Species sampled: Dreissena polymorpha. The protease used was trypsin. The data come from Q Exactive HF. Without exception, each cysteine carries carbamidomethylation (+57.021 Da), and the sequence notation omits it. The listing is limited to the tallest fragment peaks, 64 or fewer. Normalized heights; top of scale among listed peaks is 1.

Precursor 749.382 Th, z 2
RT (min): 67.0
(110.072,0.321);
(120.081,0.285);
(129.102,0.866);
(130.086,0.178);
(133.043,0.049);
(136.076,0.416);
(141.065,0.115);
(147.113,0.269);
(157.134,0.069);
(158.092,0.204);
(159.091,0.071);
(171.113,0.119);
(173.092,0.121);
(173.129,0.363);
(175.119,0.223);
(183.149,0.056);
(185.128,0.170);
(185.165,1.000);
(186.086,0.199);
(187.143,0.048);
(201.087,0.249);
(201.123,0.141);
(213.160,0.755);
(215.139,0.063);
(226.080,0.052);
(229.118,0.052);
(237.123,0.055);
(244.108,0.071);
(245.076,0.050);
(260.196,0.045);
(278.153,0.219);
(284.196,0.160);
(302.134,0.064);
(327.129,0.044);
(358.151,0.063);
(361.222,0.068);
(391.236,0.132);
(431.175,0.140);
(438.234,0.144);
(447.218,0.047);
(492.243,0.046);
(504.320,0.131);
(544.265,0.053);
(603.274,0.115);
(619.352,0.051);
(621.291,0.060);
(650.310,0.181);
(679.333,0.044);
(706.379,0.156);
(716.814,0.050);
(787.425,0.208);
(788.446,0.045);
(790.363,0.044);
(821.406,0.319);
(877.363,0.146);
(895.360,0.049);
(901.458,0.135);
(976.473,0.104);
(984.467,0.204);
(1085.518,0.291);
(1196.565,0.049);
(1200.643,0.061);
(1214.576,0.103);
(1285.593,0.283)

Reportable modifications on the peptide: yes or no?
None to report.

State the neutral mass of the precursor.
From (m/z − 1.00728) × 2 we get 1496.749 Da.

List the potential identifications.
VLAETYDSDLIMK [99%]

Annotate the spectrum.
| m/z | ion |
|---|---|
| 129.102 | y1-H2O |
| 130.086 | y1-NH3 |
| 136.076 | immonium Y |
| 147.113 | y1 |
| 157.134 | internal LA-CO |
| 173.092 | internal AE-CO |
| 185.128 | internal LA |
| 185.165 | a2 |
| 201.087 | internal AE |
| 201.123 | internal DL-CO |
| 213.160 | b2 |
| 229.118 | internal DL |
| 278.153 | y2 |
| 284.196 | b3 |
| 302.134 | internal AET |
| 391.236 | y3 |
| 431.175 | internal DSDL |
| 504.320 | y4 |
| 619.352 | y5 |
| 706.379 | y6 |
| 821.406 | y7 |
| 984.467 | y8 |
| 1085.518 | y9 |
| 1285.593 | y11 |